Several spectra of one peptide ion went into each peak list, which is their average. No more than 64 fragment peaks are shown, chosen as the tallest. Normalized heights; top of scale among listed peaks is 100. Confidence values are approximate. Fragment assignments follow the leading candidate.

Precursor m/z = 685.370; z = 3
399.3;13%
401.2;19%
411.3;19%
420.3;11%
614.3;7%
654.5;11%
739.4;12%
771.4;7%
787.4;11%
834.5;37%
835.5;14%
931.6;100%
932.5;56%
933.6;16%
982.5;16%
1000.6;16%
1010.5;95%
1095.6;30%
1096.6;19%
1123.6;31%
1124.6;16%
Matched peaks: b4-NH3 or b9-H2O++ at 411.3, b9++ at 420.3, y7 at 834.5, y7 13C at 835.5, y8 at 931.6, y8 13C at 932.5, b12 at 1010.5, b13 at 1123.6, b13 13C at 1124.6
Interpretation: RAEAAPAATGGGIPGML[+6.0201]PWPK
ID confidence: 60%

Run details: Sample source (organism): Escherichia coli. Fragmentation = HCD. Low-resolution MS/MS; allow 0.5 m/z on fragment masses.